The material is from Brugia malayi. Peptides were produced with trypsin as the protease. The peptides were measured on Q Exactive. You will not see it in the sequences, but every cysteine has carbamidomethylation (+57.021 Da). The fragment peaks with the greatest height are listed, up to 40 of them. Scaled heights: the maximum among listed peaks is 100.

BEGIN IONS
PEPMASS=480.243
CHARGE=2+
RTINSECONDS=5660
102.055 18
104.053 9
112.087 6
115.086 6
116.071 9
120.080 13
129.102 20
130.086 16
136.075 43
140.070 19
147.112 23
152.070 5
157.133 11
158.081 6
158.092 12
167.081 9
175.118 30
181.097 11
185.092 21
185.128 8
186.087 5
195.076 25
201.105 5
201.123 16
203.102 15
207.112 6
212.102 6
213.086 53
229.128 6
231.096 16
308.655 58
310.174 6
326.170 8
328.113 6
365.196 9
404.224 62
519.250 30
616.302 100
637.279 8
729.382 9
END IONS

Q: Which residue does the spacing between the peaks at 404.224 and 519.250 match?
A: The gap equals 115.026 and corresponds to aspartate (D), which has a residue mass of 115.027.

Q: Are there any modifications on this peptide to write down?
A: No, nothing to report.

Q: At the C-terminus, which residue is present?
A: Arginine [R].

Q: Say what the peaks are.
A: 175.12 y1 | 404.22 y4 | 519.25 y5 | 616.30 y6 | 308.66 y6²⁺ | 729.38 y7 | 365.20 y7²⁺ | 231.10 b2 | 158.09 y1-NH3 | 229.13 y2-NH3 | 213.09 b2-H2O | 326.17 b3-H2O | 102.06 a1 | 203.10 a2 | 112.09 imm. R-NH3

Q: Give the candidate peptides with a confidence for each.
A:
1. ETLPDGTAR, confident, 99%